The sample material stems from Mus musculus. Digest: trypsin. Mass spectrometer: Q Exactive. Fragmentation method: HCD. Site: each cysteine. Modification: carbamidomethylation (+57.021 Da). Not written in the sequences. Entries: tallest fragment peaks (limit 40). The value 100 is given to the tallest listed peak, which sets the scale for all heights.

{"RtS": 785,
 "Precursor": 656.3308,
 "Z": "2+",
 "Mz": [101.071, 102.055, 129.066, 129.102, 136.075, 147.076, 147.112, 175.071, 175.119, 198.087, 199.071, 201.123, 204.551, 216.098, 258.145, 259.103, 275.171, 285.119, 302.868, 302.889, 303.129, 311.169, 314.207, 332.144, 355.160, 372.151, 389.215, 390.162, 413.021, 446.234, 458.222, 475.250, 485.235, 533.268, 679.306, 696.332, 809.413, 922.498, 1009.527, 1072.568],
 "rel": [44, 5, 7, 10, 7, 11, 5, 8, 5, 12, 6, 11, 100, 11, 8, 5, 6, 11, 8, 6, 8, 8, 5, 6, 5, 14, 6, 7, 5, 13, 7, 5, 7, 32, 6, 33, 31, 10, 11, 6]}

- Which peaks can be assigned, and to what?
  y1 147.112, y2 275.171, y3 389.215, y4 446.234, y5 533.268, y6 696.332, y7 809.413, y8 922.498, y9 1009.527, b2 175.071, b3 303.129, b4 390.162, y1-H2O 129.102, y2-NH3 258.145, y6-NH3 679.306, b3-H2O 285.119, b4-H2O 372.151, b5-H2O 485.235, a2 147.076, int. SQ-H2O 198.087, int. SL 201.123, int. SQ 216.098, int. SGN 259.103, int. SLL 314.207, imm(Q) 101.071, imm(Y) 136.075

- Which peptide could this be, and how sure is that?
  SSQSLLYSGNQK (confidence 0.99)